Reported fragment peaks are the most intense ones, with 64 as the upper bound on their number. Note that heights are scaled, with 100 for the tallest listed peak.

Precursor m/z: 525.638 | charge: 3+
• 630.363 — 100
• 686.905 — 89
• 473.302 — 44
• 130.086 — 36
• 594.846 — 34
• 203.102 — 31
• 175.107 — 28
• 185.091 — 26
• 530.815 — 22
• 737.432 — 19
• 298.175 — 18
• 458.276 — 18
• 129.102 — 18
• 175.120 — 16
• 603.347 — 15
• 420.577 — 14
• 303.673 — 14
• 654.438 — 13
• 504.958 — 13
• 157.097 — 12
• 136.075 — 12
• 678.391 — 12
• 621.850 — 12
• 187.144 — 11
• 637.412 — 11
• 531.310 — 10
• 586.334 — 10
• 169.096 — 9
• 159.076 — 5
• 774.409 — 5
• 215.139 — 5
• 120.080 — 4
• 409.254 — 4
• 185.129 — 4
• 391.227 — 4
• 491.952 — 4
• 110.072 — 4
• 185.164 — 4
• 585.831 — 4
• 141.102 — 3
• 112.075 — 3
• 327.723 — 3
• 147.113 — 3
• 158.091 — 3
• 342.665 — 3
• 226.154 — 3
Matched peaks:
y1	175.120
y5	654.438
y5 2+	327.723
y6 2+	409.254
y7 2+	473.302
y8 2+	530.815
y9 2+	594.846
y10 2+	630.363
y10 3+	420.577
y11 2+	686.905
y12 2+	737.432
y12 3+	491.952
b2	203.102
y1-NH3	158.091
y5-NH3	637.412
y9-NH3 2+	586.334
y10-NH3 2+	621.850
y11-NH3 2+	678.391
b2-H2O	185.091
b3-H2O	298.175
a2	175.107
internal LA	185.129
internal TL-CO	187.144
internal TL	215.139
Imm-Y	136.075
Sequence: TTLAQDKYPIIRR
Chance of being right: 99%
Mods: none
Chemical formula: C70H119N21O20
Bond coverage: 9 of 12
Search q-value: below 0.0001
Neutral mass: 1573.892 Da
Order taken from the database: P9-R12

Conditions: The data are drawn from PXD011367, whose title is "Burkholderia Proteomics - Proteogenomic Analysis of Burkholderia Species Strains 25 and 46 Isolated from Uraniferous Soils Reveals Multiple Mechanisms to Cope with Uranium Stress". Source species: Burkholderia sp. H5.7(2011). The digesting enzyme was trypsin. MS used: Q Exactive.